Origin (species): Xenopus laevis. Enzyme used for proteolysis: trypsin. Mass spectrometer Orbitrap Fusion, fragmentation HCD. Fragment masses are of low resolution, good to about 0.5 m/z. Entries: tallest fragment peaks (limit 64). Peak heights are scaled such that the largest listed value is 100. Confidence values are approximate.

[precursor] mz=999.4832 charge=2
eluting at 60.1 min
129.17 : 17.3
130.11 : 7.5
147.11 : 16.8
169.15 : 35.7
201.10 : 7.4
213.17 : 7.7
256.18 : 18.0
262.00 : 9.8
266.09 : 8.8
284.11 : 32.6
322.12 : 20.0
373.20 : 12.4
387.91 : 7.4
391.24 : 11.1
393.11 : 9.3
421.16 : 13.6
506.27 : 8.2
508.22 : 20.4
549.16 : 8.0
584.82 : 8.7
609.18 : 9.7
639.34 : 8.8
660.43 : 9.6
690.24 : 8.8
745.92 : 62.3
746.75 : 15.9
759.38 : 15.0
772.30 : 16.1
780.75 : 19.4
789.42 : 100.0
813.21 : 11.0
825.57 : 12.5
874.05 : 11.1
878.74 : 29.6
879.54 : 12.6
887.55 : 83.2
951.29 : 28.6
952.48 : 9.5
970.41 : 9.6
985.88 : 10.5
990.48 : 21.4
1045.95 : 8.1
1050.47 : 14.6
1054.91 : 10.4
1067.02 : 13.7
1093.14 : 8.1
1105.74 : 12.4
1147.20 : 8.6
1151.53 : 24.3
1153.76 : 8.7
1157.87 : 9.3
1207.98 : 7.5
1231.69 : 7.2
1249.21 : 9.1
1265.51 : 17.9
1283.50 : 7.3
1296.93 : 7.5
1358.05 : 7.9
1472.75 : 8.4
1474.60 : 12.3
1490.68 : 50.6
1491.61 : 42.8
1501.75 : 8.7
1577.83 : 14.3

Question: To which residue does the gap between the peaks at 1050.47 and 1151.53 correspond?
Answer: For a gap of 101.06, the match is threonine (T), with residue mass 101.05.

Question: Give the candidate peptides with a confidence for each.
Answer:
#1 (-17.03)-QLPVSPQNTVSVRCDEDK: 0.99

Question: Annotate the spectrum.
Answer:
147.11 y(1)
262.00 y(2)
391.24 y(3)
506.27 y(4)
609.18 y(5)
951.29 y(8)
1050.47 y(9)
1151.53 y(10)
1265.51 y(11)
1490.68 y(13)
745.92 y(13)(2+)
1577.83 y(14)
789.42 y(14)(2+)
887.55 y(16)(2+)
322.12 b(3)
421.16 b(4)
508.22 b(5)
373.20 y(3)-H2O
990.48 precursor-H2O(2+)
952.48 y(8) iso1
1491.61 y(13) iso1